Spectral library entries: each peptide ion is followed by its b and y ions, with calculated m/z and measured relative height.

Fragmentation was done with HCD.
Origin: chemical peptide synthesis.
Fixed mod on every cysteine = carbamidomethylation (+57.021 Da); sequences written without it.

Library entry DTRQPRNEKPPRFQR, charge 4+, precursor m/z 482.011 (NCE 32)
175.119 100 y1
217.082 23 b2
303.178 10 y2
352.204 10 y5++
373.183 20 b3
377.701 23 b6++
400.730 63 y6++
408.214 20 b10+++
434.723 13 b7++
443.250 63 y10+++
450.246 43 y3
464.777 87 y7++
475.600 90 y11+++
492.599 17 b12+++
499.244 40 b8++
501.242 20 b4
518.287 57 y12+++
529.299 30 y8++
563.292 33 b9++
584.308 40 b14+++
586.320 57 y9++

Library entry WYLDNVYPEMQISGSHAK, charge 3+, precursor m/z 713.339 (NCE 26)
147.113 16 y1
350.150 42 b2
350.193 6 y7++
355.209 3 y3
463.234 6 b3
479.742 6 y9++
499.262 16 y5
586.294 65 y6
592.790 94 y11++
674.322 81 y12++
699.378 52 y7
791.372 35 b6
827.437 29 y8
838.391 29 y15++
894.933 65 y16++
954.436 26 b7
958.477 23 y9
976.465 26 y17++
1087.520 6 y10
1180.531 19 b9
1184.573 100 y11
1347.636 19 y12

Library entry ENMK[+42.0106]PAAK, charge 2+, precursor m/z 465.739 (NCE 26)
147.113 5 y1
218.150 8 y2
244.093 7 b2
278.676 1 y5++
289.187 4 y3
344.197 11 y6++
375.133 2 b3
386.240 100 y4
401.218 3 y7++
556.345 23 y5
687.386 17 y6
801.429 2 y7

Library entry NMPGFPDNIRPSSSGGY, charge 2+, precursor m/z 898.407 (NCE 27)
246.091 7 b2
343.143 2 b3
400.165 1 b4
547.233 5 b5
625.294 9 y12++
654.273 6 y7
698.828 6 y13++
775.865 100 y15++
810.374 5 y8
841.386 3 y16++
923.458 2 y9
1037.501 5 y10
1142.541 1 b10
1152.528 2 y11
1249.581 36 y12
1396.649 2 y13
1453.671 3 y14
1550.723 13 y15